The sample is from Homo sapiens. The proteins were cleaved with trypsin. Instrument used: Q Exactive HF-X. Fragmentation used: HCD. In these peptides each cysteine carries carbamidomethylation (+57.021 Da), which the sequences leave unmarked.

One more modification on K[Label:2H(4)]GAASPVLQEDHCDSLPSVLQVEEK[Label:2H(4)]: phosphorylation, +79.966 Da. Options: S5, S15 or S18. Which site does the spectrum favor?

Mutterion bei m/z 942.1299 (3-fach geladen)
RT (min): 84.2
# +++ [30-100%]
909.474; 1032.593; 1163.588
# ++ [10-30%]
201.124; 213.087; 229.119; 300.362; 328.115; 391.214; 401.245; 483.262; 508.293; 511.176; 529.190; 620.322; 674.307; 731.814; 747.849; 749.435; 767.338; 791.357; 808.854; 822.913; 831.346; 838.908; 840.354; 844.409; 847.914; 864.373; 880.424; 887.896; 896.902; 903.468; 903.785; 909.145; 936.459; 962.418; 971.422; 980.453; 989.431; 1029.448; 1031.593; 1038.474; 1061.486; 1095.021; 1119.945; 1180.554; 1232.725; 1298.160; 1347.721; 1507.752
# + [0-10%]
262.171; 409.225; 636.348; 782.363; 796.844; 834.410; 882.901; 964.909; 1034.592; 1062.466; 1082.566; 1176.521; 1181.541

The modification is on S5: K[Label:2H(4)]GAAS[Phospho]PVLQEDHCDSLPSVLQVEEK[Label:2H(4)]. y20 2+ at 1163.588, y11 at 1232.725 and y12 at 1347.721 can be matched with the modification on S5, but not with it on S15. It is S5, and not S18, that fits b16 2+ at 896.902, y9 at 1032.593 and y20 2+ at 1163.588.

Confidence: 0.99
Labelled peaks: 409.225 (y3), 508.293 (y4), 636.348 (y5), 749.435 (y6), 1032.593 (y9), 1232.725 (y11), 1347.721 (y12), 1507.752 (y13), 822.913 (y14 2+), 880.424 (y15 2+), 1163.588 (y20 2+), 1180.554 (b11), 796.844 (b14 2+), 840.354 (b15 2+), 896.902 (b16 2+), 1038.474 (b19 2+), 1095.021 (b20 2+), 262.171 (y2-H2O), 391.214 (y3-H2O), 401.245 (b5-H3PO4), 201.124 (b5-H3PO4 2+), 1082.566 (b11-H3PO4), 747.849 (b14-H3PO4 2+), 791.357 (b15-H3PO4 2+), 831.346 (b15-H2O 2+), 847.914 (b16-H3PO4 2+), 887.896 (b16-H2O 2+), 909.474 (p-H3PO4 3+), 936.459 (p-NH3 3+), 229.119 (internal-VE)